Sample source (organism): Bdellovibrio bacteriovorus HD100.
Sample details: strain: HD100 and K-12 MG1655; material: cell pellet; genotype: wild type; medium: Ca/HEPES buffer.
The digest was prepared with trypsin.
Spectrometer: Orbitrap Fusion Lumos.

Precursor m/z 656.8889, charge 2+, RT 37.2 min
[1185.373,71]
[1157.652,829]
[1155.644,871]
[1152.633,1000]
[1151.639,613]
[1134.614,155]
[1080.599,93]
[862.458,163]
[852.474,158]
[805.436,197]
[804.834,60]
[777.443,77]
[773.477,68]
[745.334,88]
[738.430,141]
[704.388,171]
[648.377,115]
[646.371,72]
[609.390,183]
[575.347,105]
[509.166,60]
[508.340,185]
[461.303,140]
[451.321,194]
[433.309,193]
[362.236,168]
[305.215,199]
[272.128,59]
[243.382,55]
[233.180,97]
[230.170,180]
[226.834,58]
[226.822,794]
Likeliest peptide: (tmtpro)-GVNETGK(tmtpro) (0.99)
Formula: C44[13C]14H99N11[15N]4O18; Monoisotopic mass: 1311.7644 Da; Cleavages seen: 6 of 6; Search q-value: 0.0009; Species: Bdellovibrio bacteriovorus; Precursor neutral mass: 1311.763 Da; Order not fixed by the main ion series: none
Fragment assignments: y1 +K(tmtpro) 451.321, y2 +G 508.340, y3 +T 609.390, y4 +E 738.430, y5 +N 852.474, b1 +(tmtpro)-G 362.236, b2 +V 461.303, b3 +N 575.347, b4 +E 704.388, b5 +T 805.436, b6 +G 862.458, a2 433.309, a5 777.443, p-NH3++ 648.377, whole tag 305.215